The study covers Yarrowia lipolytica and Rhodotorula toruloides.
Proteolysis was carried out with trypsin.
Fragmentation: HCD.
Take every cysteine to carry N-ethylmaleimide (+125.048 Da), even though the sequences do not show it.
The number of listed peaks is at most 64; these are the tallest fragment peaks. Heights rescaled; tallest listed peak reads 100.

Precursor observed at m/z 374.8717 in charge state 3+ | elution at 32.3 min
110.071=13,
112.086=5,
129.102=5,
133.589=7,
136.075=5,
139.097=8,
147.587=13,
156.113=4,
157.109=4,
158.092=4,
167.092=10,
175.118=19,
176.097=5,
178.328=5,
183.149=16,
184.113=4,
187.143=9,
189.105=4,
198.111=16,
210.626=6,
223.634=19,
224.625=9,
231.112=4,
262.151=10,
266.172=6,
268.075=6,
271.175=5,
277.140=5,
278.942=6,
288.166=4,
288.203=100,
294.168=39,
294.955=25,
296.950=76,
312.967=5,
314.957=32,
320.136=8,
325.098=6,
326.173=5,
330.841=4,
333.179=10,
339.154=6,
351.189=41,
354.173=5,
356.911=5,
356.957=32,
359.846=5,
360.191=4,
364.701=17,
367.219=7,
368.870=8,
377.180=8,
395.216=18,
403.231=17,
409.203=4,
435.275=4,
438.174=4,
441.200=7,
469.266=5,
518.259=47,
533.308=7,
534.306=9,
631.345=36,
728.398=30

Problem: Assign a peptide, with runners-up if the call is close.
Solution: RHTPLDDLR
Conf.: 99%

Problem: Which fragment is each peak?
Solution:
175.118	y1
288.203	y2
403.231	y3
518.259	y4
631.345	y5
728.398	y6
364.701	y6²⁺
294.168	b2
147.587	b2²⁺
395.216	b3
198.111	b3²⁺
157.109	y1-H2O
158.092	y1-NH3
271.175	y2-NH3
277.140	b2-NH3
189.105	b3-H2O²⁺
409.203	b7-H2O²⁺
266.172	a2
367.219	a3
368.870	prec-H2O³⁺
326.173	internal-PLD
441.200	internal-PLDD
110.071	H immonium
112.086	R-NH3 immonium

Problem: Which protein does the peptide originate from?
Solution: Conserved oligomeric Golgi complex subunit 2 (Rt10032_c02g0867, A0A511K938, Rhodotorula toruloides), residues 85 to 93 (other genes whose proteins hold it: 3).